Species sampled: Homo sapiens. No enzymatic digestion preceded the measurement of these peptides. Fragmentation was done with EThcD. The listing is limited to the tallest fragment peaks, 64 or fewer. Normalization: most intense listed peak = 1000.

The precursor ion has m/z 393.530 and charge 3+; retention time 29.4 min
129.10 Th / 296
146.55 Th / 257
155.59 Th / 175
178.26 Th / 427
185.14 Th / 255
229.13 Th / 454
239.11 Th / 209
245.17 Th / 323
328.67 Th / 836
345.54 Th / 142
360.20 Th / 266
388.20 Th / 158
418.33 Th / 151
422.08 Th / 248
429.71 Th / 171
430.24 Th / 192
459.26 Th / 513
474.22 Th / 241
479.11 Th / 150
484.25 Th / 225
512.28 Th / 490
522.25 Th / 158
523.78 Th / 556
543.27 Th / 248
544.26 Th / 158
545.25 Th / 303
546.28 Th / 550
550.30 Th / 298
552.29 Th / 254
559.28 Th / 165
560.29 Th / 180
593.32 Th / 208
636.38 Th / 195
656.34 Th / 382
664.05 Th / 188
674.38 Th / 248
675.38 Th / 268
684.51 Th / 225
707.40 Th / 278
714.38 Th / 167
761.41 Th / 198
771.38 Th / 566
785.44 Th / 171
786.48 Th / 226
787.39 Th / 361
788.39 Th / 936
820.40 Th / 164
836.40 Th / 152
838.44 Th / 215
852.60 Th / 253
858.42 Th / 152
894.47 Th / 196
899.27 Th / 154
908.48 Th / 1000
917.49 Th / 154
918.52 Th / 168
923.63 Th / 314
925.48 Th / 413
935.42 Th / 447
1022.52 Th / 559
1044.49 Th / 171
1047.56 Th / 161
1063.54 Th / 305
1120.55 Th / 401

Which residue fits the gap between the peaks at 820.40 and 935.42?
Peak-to-peak difference 115.02; matches aspartate (D), residue mass 115.03.

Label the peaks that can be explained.
836.40 y6 | 820.40 z6 | 935.42 z7 +D | 245.17 c2 +RA | 360.20 c3 +D | 546.28 c4 +W | 674.38 c5 +K | 761.41 c6 +S | 917.49 c7 +R | 459.26 c7 2+ | 523.78 c8 2+ +E

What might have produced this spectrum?
RADWKSREM (99%)